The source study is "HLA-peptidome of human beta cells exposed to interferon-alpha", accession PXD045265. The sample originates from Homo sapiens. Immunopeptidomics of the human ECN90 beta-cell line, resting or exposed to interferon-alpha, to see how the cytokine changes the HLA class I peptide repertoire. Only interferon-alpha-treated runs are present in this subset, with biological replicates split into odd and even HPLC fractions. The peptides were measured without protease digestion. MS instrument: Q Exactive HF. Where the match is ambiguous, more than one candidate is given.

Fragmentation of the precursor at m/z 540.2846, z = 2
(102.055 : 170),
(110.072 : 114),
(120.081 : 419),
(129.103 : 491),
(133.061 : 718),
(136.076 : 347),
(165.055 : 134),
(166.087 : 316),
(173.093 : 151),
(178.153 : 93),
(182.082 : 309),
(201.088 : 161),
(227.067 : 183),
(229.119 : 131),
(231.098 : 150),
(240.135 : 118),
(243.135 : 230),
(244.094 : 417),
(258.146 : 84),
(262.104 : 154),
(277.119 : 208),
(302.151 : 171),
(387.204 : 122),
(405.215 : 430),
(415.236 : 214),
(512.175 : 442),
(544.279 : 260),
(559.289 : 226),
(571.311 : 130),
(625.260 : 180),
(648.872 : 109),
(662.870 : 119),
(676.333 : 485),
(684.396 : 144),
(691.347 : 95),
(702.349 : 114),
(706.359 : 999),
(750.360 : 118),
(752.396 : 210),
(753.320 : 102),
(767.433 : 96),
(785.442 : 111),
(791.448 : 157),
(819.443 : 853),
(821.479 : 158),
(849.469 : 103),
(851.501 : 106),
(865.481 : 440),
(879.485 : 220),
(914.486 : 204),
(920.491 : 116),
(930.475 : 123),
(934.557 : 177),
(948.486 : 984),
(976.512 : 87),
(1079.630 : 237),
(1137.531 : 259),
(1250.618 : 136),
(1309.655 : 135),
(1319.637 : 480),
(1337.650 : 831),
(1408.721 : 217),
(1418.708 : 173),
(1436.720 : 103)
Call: AEEKILTEF (probable)
Modifications: none
Molecular formula: C49H78N10O17
Intensity explained: 14%
Protein match: Chromodomain-helicase-DNA-binding protein 8 (CHD8, Q9HCK8)
Residues: 1104-1112
Precursor neutral mass: 1078.555 Da
Order not fixed by the main ion series: A1-E2, E3-I5
Interpreted peaks: [(166.087, "y1+"), (879.485, "y7+"), (201.088, "b2+"), (571.311, "b5+"), (684.396, "b6+"), (785.442, "b7+"), (914.486, "b8+"), (277.119, "y2-H2O+"), (767.433, "b7-H2O+"), (173.093, "a2+"), (102.055, "imm E"), (120.081, "imm F")]
Probably co-isolated: KEFPGFLEN (2+), giving y1+ 133.061, b2+ 258.146, y2+ 262.104, b3+ 405.215, b5+ 559.289, y6+ 676.333, b6+ 706.359, b7+ 819.443, b8+ 948.486